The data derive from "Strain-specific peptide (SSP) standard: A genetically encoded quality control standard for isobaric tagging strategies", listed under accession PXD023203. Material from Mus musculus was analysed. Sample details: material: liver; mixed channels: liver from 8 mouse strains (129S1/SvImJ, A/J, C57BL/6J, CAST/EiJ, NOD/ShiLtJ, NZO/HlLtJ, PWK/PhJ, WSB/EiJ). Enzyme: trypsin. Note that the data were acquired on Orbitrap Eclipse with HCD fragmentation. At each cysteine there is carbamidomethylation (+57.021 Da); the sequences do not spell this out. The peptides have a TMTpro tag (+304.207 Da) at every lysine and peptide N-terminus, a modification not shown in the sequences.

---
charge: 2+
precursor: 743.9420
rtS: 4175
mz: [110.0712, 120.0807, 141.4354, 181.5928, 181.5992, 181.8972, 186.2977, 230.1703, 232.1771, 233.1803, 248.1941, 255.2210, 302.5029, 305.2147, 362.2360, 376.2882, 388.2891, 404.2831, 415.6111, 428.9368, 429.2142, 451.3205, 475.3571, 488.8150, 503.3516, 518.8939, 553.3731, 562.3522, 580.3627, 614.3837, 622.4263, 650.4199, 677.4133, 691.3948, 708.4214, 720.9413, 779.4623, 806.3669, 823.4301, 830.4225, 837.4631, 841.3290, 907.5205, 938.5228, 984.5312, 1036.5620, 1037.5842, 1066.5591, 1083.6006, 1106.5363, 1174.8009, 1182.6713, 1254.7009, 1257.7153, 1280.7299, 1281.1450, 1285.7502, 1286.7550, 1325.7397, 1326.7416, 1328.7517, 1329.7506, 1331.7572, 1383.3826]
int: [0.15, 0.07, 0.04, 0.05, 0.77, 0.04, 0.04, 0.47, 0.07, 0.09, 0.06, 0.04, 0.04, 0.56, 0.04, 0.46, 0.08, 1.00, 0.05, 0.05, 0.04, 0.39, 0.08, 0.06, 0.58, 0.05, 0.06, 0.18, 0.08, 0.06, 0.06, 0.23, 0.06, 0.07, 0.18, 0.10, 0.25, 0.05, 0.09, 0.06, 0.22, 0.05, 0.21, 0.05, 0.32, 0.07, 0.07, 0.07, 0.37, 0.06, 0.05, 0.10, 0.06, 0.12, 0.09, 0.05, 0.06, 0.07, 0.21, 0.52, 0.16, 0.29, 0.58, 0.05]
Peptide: VVFEQT[+27.9949]K (prob. 90%)
Formula: C56[13C]14H113N11[15N]4O19; Intensity explained: 50%; Protein match: Triosephosphate isomerase (Tpi1, P17751); Species: Mus musculus; Residues whose order the peaks leave open: none
Peak labels: 120.08 [F immonium], 305.21 [intact tag], 376.29 [a1], 404.28 [b1], 451.32 [y1], 475.36 [a2], 503.35 [b2], 562.35 [y2-H2O], 580.36 [y2], 622.43 [a3], 650.42 [b3], 691.39 [y3-NH3], 708.42 [y3], 779.46 [b4], 837.46 [y4], 907.52 [b5], 984.53 [y5], 1036.56 [b6], 1083.60 [y6]